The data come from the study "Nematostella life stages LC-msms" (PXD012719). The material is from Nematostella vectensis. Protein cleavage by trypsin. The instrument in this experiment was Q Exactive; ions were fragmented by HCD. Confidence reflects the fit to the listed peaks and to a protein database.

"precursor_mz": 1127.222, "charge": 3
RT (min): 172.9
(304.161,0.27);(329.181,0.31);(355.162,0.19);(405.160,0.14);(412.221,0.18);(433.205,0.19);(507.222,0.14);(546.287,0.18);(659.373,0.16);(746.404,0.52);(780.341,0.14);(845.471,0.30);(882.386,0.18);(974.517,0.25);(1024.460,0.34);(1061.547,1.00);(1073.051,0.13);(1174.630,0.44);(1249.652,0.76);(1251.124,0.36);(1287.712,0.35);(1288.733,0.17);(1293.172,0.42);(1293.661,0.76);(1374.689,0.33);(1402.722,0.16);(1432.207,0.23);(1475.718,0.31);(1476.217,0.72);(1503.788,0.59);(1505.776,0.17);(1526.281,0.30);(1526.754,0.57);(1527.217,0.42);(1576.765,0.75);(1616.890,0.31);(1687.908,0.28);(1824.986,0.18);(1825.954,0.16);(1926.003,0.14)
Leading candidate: VQTTSDYSPQEAFTHAITDLISEVSLLEER, 99%
PTMs: none
Chemical formula: C147H231N37O54
Explained intensity: 72%
Bonds covered: 22 of 29
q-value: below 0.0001
Protein's organism: Nematostella vectensis
Identified fragments: [(304.161, "y2"), (329.181, "b3"), (355.162, "internal-PQE"), (405.160, "internal-TTSD"), (412.221, "b4-H2O"), (433.205, "y3"), (546.287, "y4"), (659.373, "y5"), (746.404, "y6"), (845.471, "y7"), (882.386, "b8"), (974.517, "y8"), (1061.547, "y9"), (1174.630, "y10"), (1249.652, "y22 2+"), (1287.712, "y11"), (1293.172, "y23 2+"), (1374.689, "y24 2+"), (1432.207, "y25 2+"), (1475.718, "y26 2+"), (1476.217, "y26 2+ 13C"), (1503.788, "y13"), (1576.765, "y28 2+"), (1616.890, "y14"), (1687.908, "y15"), (1824.986, "y16"), (1926.003, "y17")]